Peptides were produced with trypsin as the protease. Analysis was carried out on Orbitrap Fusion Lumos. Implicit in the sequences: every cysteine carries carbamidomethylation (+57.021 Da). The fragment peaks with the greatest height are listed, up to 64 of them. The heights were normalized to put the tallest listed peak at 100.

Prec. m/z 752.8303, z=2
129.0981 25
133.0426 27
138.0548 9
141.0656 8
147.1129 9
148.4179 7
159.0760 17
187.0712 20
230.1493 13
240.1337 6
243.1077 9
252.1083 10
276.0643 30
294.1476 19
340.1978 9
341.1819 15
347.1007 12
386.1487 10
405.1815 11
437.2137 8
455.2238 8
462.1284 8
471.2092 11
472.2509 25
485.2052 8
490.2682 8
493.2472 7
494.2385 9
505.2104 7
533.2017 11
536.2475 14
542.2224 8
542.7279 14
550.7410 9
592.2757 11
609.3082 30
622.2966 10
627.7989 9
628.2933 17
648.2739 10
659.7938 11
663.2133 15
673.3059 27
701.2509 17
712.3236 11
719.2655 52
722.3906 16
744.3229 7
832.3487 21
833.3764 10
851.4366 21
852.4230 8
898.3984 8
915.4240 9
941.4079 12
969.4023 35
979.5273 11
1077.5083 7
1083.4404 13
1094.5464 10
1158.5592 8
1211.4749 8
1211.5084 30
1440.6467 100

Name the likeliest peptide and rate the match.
{"GECDKEIHNQM[Oxidation]K": "99%"}

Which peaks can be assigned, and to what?
* 133.0426 = Imm-C(cam)
* 147.1129 = y1
* 159.0760 = a2
* 187.0712 = b2
* 230.1493 = y2-CH4SO
* 294.1476 = y2
* 347.1007 = b3
* 405.1815 = y3-NH3
* 462.1284 = b4
* 472.2509 = y4-CH4SO
* 485.2052 = b8^2+
* 493.2472 = int. IHNQ
* 533.2017 = int. ECDK
* 536.2475 = y4
* 542.2224 = b9^2+
* 609.3082 = y5-CH4SO
* 627.7989 = y10-CH4SO^2+
* 659.7938 = y10^2+
* 673.3059 = y5
* 701.2509 = b6-H2O
* 719.2655 = b6
* 722.3906 = y6-CH4SO
* 744.3229 = prec-NH3^2+
* 832.3487 = b7
* 851.4366 = y7-CH4SO
* 898.3984 = y7-NH3
* 915.4240 = y7
* 941.4079 = a8
* 969.4023 = b8
* 979.5273 = y8-CH4SO
* 1083.4404 = b9
* 1158.5592 = y9
* 1211.5084 = b10

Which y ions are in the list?
y1, y2, y4, y5, y7, y9 and y10.

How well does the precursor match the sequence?
The theoretical value, m/z 752.8296, yields a relative error of +1.0 ppm.